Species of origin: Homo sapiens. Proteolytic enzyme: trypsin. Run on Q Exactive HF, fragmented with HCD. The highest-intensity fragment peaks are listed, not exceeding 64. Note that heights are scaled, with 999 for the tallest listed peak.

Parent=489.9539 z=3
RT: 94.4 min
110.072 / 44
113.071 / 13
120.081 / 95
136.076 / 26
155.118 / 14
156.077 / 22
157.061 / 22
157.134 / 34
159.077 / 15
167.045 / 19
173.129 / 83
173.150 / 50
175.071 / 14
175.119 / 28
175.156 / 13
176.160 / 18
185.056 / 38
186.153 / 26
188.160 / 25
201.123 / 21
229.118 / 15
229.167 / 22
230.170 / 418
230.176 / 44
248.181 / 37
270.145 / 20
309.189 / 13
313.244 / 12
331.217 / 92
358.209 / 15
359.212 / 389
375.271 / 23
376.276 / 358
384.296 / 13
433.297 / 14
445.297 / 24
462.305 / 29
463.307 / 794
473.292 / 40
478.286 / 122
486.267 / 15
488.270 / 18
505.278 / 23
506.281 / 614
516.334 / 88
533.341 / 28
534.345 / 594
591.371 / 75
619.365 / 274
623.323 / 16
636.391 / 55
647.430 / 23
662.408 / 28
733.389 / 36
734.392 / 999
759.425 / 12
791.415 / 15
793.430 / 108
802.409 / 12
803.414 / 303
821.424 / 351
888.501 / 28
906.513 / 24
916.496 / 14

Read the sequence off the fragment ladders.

The precursor appears at m/z 489.9539 with charge 3+; its neutral mass is 1466.840 Da.

y series | from C-terminus | start H2O + H+ (19.018):
y1 376.276: +357.258 = K(+229.16)
y2 463.307: +87.031 = S
y3 534.345: +71.038 = A
y4 647.430: +113.085 = L/I
Last y ion to MH+: 820.42 = a gap that this step does not resolve

b-ion ladder, read starting at the N-terminus, from a single proton (1.007):
b1 359.212: +358.205 = E with the terminal +229.16
b2 506.281: +147.069 = F
b3 619.365: +113.084 = L/I
b4 734.392: +115.027 = D
b5 821.424: +87.032 = S

Answer: the peptide is (tmt)-EFLDSLASK(tmt), with calculated mass 1466.839 Da. The masses do not tell L from I, so that choice is not read from the ladders.

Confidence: almost certain, 99%
Fragment annotation:
376.276,y1
463.307,y2
534.345,y3
647.430,y4
359.212,b1
506.281,b2
619.365,b3
734.392,b4
821.424,b5
445.297,y2-H2O
516.334,y3-H2O
488.270,b2-H2O
803.414,b5-H2O
916.496,b6-H2O
331.217,a1
478.286,a2
591.371,a3
793.430,a5
159.077,internal-AS
173.129,internal-SL-CO
201.123,internal-SL
229.118,internal-LD
120.081,imm(F)
230.170,whole tag